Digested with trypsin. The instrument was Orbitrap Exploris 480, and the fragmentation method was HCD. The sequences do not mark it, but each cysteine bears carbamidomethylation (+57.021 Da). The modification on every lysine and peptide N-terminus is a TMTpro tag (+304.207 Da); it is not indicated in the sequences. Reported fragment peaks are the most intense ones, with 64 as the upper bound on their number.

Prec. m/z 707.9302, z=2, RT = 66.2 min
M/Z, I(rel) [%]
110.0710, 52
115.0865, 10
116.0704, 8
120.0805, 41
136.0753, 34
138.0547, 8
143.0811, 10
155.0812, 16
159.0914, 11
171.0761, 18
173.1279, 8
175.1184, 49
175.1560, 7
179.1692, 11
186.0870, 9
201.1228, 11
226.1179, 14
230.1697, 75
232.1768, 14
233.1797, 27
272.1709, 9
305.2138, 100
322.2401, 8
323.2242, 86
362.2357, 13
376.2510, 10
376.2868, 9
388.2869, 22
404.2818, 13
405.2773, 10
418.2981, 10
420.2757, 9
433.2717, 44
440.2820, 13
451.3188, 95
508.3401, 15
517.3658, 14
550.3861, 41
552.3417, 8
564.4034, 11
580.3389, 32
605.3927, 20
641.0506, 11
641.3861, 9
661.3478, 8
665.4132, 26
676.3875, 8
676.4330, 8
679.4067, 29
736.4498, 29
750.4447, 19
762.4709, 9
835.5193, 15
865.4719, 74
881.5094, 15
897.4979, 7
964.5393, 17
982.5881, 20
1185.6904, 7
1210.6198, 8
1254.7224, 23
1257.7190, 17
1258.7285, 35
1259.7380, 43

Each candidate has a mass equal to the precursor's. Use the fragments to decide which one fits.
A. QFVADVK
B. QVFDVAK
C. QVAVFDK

Choose A, QFVADVK.

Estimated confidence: 0.99
Assignments: {"120.0805": "imm. F", "305.2138": "cleaved tag", "405.2773": "a_1", "433.2717": "b_1", "451.3188": "y_1", "550.3861": "y_2", "552.3417": "a_2", "580.3389": "b_2", "665.4132": "y_3", "679.4067": "b_3", "736.4498": "y_4", "750.4447": "b_4", "835.5193": "y_5", "865.4719": "b_5", "964.5393": "b_6", "982.5881": "y_6"}